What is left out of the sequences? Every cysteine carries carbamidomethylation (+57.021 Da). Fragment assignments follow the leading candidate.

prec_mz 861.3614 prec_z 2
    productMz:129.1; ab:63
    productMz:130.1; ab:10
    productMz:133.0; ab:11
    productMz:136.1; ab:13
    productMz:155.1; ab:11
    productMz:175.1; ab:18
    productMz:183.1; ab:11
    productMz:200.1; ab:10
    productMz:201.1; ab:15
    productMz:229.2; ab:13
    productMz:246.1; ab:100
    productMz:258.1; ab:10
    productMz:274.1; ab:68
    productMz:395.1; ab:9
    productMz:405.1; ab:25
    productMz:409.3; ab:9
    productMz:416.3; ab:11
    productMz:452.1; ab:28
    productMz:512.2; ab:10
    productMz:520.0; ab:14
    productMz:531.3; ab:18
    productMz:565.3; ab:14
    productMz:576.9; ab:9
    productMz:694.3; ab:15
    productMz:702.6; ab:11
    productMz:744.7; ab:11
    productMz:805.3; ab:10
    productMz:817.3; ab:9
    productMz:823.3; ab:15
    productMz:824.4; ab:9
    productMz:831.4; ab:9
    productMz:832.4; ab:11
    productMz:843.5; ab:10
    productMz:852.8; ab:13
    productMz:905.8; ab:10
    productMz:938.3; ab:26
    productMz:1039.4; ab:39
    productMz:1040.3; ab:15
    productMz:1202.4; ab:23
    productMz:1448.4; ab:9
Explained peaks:
y1: 175.1
y3: 452.1
y4: 565.3
y5: 694.3
y6: 823.3
y7: 938.3
y8: 1039.4
y9: 1202.4
y11: 1448.4
b2: 274.1
b3: 405.1
b4: 520.0
y6-H2O: 805.3
a1: 133.0
a2: 246.1
imm Y: 136.1
y6 13C: 824.4
y8 13C: 1040.3
Best match: CLMDYTDEEIYNR
Chance of being right: 99%
Mods: only the fixed ones; Matched intensity: 61%; Cleavages seen: 10 of 12; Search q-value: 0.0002; Species: Drosophila melanogaster; Residues the ladder does not order: C1-L2, Y11-N12

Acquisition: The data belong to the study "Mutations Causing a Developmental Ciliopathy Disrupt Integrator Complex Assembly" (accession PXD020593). Organisms in this study: Drosophila melanogaster and Homo sapiens. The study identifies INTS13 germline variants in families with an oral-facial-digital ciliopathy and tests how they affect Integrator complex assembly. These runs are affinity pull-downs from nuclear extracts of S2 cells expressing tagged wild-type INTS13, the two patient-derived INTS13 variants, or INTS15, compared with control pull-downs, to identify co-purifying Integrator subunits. Protein cleavage by trypsin. What were the spectra measured on? Orbitrap Fusion. Fragment tolerance: 0.5 m/z.